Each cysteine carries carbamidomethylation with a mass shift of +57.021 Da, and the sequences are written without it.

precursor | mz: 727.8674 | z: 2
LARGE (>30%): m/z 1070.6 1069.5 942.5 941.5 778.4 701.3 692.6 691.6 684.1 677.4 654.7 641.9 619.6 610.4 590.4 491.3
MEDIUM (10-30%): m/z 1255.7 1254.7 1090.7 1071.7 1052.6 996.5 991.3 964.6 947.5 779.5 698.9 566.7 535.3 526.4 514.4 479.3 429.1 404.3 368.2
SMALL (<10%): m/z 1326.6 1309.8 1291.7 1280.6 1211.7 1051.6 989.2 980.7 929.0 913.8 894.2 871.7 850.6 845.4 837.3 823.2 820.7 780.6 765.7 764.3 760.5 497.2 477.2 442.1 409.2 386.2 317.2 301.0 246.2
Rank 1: SLGQQYTWSSAVK
Chance of being right: 99%
Mods: none
Calculated monoisotopic mass: 1453.7201 Da
Bond coverage: 9 of 12
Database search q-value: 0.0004
Order not fixed by the main ion series: S1-L2, G3-Q4, V12-K13
Assigned peaks:
246.2  y2
317.2  y3
368.2  b4-18
386.2  b4
404.3  y4
491.3  y5
497.2  b5-17
514.4  b5
535.3  y9(2+)
677.4  y6
778.4  y7
779.5  y7+i
941.5  y8
942.5  y8+i
947.5  b8-17
964.6  b8
1051.6  b9 or y9-18
1052.6  y9-17
1069.5  y9
1070.6  y9+i
1254.7  y11
1255.7  y11+i
1280.6  a12
1291.7  b12-17

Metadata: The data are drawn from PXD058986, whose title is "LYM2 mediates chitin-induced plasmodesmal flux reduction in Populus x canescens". Sample species: Populus tremula x Populus alba. Recorded for this sample: strain: INRA 717-1B4; material: leaf; extract: chitin bead affinity pull-down, SDS-PAGE gel slice in-gel tryptic digest. Proteolytic enzyme: trypsin. Acquisition instrument: LTQ Orbitrap Velos. Fragment tolerance: 0.5 m/z.